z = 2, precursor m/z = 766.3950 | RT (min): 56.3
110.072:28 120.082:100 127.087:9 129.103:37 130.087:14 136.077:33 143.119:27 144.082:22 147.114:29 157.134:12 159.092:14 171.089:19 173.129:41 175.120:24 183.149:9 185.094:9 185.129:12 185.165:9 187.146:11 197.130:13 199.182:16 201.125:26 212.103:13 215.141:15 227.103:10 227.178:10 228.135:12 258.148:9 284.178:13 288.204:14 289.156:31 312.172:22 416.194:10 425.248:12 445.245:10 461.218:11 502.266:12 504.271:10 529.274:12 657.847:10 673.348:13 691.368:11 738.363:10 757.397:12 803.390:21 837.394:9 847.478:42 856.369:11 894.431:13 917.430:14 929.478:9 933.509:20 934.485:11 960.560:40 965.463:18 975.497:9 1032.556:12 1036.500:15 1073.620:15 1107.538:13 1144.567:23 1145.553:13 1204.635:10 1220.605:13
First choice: (fo)-IFVGGLNPEATEEK (probable)
Precursor error: +12.3 ppm | Measured neutral mass: 1530.775 Da | Stretches of unproven order: I1-F2, P8-E13
Fragment matches:
y1: 147.114
y7: 803.390
y8: 917.430
y11: 1144.567
b2: 289.156
b4: 445.245
b5: 502.266
y1-H2O: 129.103
y1-NH3: 130.087
y2-H2O: 258.148
p-H2O^2: 757.397
int(GGL): 228.135
immonium F: 120.082

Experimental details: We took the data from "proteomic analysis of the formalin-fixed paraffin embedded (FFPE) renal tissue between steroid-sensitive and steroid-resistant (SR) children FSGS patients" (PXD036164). Organism: Homo sapiens. Cleaved with trypsin. The mass spectrometer used was Q Exactive HF, with HCD as the fragmentation method.